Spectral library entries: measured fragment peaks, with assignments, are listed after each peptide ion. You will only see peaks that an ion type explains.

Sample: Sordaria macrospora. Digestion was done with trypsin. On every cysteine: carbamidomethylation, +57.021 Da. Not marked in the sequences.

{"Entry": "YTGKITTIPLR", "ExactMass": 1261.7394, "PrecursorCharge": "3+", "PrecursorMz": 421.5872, "mz_array": [136.076, 175.119, 183.149, 186.123, 193.131, 211.144, 237.123, 265.119, 271.176, 287.170, 288.202, 299.208, 367.246, 368.228, 385.254, 400.255, 450.233, 498.340, 545.304, 550.345, 563.320, 599.386, 646.352, 664.372, 700.436, 747.403, 765.417, 813.518], "intensity_array": [87.6, 35.1, 4.2, 13.9, 11.0, 4.2, 13.9, 6.4, 3.0, 4.8, 14.9, 1.8, 4.6, 9.9, 100.0, 8.5, 1.5, 9.2, 3.7, 1.5, 3.7, 14.3, 1.4, 2.2, 38.1, 15.1, 12.1, 24.8], "label": ["immonium Y", "y1", "internal IP-CO", "internal GK", "y3 2+", "internal IP", "a2", "b2", "y2-NH3", "internal TGK", "y2", "internal GKI", "y3-H2O", "y3-NH3", "y3", "internal TGKI", "b4", "y4", "b5-H2O", "y10 2+", "b5", "y5", "b6-H2O", "b6", "y6", "b7-H2O", "b7", "y7"]}
How sure: confident, 99%

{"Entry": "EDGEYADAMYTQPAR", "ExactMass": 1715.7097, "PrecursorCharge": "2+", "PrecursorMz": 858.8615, "mz_array": [136.076, 175.119, 187.071, 226.119, 227.065, 235.107, 245.076, 284.087, 293.112, 302.098, 326.181, 350.132, 413.129, 431.140, 465.162, 471.267, 572.314, 576.192, 647.228, 735.377, 762.254, 833.290, 851.308, 866.418, 937.453, 982.347, 1052.484, 1123.514, 1286.583, 1472.632], "intensity_array": [13.2, 12.0, 26.3, 15.2, 10.7, 4.2, 5.7, 7.8, 5.0, 14.0, 6.6, 16.5, 22.8, 10.0, 4.0, 13.9, 26.4, 11.4, 4.6, 50.4, 6.2, 4.8, 3.3, 49.4, 56.9, 4.1, 95.5, 100.0, 57.2, 6.3], "label": ["immonium Y", "y1", "internal GE", "internal QP", "b2-H2O", "internal YA", "b2", "b3-H2O", "internal EY", "b3", "y3-NH3", "internal GEY", "b4-H2O", "b4", "internal DGEY", "y4", "y5", "b5-H2O", "b6-H2O", "y6", "b7-H2O", "b8-H2O", "b8", "y7", "y8", "b9", "y9", "y10", "y11", "y13"]}
How sure: confident, 99%

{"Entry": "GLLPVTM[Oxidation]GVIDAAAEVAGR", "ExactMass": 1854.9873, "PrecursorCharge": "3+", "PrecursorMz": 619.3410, "mz_array": [143.118, 171.112, 175.119, 232.140, 284.195, 303.176, 402.245, 405.179, 502.229, 531.288, 601.297, 602.324, 673.362, 744.397, 859.424, 884.482, 972.513, 1112.594, 1211.630], "intensity_array": [20.7, 28.1, 9.3, 13.3, 19.6, 27.2, 48.4, 6.0, 6.4, 53.5, 39.6, 100.0, 49.5, 42.9, 58.0, 15.5, 49.8, 7.9, 7.6], "label": ["a2", "b2", "y1", "y2", "b3", "y3", "y4", "internal VTM[Oxidation]G", "internal PVTM[Oxidation]G", "y5", "internal PVTM[Oxidation]GV", "y6", "y7", "y8", "y9", "b9", "y10", "b11", "y13-CH4SO"]}
How sure: probable, 90%

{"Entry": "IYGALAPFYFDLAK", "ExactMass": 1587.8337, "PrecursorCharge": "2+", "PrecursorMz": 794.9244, "mz_array": [120.079, 129.102, 136.076, 147.112, 185.128, 217.133, 218.150, 221.092, 242.150, 245.129, 249.160, 277.154, 292.129, 313.186, 331.235, 334.175, 377.219, 405.213, 408.191, 426.165, 446.262, 490.302, 500.763, 518.297, 527.268, 555.262, 593.328, 670.287, 756.389, 783.371, 903.459, 1000.511, 1071.551, 1184.630, 1255.665, 1312.692, 1475.749], "intensity_array": [1.3, 2.1, 31.6, 2.0, 3.5, 3.5, 2.5, 7.1, 10.7, 6.3, 38.5, 13.5, 22.9, 13.0, 4.2, 30.1, 13.1, 16.7, 7.8, 4.0, 8.0, 5.9, 1.5, 1.7, 1.6, 5.4, 9.7, 21.2, 10.7, 8.6, 6.0, 100.0, 42.2, 19.3, 4.2, 30.3, 2.6], "label": ["immonium F", "y1-H2O", "immonium Y", "y1", "internal AL", "internal PF-CO", "y2", "internal YG", "internal GAL", "internal PF", "a2", "b2", "internal YGA", "internal GALA", "y3", "b3", "a4", "b4", "internal PFY", "internal YFD", "y4", "a5", "y8 2+", "b5", "y9-H2O 2+", "internal PFYF", "y5", "internal PFYFD", "y6", "internal PFYFDL", "y7", "y8", "y9", "y10", "y11", "y12", "y13"]}
How sure: confident, 99%